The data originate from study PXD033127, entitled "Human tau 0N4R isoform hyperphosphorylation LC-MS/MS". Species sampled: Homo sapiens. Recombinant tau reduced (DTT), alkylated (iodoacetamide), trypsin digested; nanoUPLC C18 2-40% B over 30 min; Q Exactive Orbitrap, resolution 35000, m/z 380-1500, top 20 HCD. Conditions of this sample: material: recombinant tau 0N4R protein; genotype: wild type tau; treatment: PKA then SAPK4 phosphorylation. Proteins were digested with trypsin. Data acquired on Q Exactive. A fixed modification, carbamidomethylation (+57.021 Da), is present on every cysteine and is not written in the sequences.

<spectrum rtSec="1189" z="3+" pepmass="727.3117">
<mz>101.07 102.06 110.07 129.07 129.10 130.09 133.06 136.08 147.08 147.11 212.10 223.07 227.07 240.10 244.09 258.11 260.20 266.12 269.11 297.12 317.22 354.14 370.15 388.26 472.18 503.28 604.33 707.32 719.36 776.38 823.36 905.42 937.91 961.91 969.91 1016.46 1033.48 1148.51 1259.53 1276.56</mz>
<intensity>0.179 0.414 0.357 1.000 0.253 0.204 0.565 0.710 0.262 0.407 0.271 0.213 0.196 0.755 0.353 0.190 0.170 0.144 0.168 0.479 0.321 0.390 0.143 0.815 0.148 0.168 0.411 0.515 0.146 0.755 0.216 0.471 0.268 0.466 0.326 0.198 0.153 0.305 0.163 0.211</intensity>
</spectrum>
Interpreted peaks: none
Peptide: unidentified